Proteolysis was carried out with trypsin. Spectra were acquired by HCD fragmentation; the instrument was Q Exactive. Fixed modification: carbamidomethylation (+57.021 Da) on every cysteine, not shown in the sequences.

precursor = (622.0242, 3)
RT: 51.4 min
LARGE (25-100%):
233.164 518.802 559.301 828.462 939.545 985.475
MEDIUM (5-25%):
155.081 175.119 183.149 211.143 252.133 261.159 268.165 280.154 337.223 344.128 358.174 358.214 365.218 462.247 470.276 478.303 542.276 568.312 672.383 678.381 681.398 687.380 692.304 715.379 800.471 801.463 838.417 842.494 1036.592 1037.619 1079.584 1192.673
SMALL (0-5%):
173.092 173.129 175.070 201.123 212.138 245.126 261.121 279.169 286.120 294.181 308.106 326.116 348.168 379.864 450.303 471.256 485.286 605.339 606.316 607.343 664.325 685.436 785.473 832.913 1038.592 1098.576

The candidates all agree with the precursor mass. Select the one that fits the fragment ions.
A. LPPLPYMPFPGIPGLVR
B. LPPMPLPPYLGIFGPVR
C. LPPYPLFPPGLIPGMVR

LPPYPLFPPGLIPGMVR (C).

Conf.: secure
Peaks accounted for: 155.081 int PG, 175.119 y1, 183.149 a2, 211.143 b2, 233.164 int LF-CO, 252.133 int PPG, 261.121 int PY, 261.159 int LF, 268.165 int PGL, 280.154 y5^2, 286.120 int PGM, 358.174 int PPY, 358.214 int PLF, 365.218 int PPGL, 462.247 y4, 470.276 y9^2, 471.256 b4, 478.303 int PPGLI, 518.802 y10^2, 542.276 y5-NH3, 559.301 y5, 568.312 b5, 672.383 y6, 681.398 b6, 715.379 int PPYPLF, 785.473 y7, 800.471 a7, 828.462 b7, 842.494 y8, 939.545 y9, 1036.592 y10, 1079.584 b10, 1192.673 b11